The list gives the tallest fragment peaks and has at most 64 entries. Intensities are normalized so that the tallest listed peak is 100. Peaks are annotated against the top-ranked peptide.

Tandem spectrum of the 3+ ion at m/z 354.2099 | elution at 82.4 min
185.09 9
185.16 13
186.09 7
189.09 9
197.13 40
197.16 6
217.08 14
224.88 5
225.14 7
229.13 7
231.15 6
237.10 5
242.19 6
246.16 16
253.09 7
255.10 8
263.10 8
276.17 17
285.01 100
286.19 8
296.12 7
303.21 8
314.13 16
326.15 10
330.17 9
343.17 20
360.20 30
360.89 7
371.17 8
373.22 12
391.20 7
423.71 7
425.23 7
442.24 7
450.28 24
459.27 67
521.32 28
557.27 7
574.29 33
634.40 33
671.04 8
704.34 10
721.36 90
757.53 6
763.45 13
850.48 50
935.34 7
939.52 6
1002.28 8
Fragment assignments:
y2 303.21
y3 450.28
y4 521.32
y5 634.40
y6 763.45
y7 850.48
y2-17 286.19
y6-18^2+ 373.22
internal-PSE-18 296.12
internal-PSE 314.13
internal-SEL 330.17
Proposed peptide: IPSELAFKR
Estimated confidence: 99%
Not ruled out: none
Modifications: none | Elemental formula: C49H81N13O13 | Precursor mass error: +0.2 ppm | Explained intensity: 25% | Order not shown by the fragments: I1-P2, K8-R9
Probable second peptide in the scan: VLKFDVNAR/3 at m/z 354.54, with y2 246.16, y3 360.20, y4 459.27, y5 574.29, y6 721.36

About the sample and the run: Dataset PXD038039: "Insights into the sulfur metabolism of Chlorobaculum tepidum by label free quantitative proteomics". The sample was taken from Chlorobaculum tepidum TLS. Conditions of this sample: material: whole cell lysate; time: 40 hours post incubation. The protease used was trypsin. Precursors were fragmented using HCD.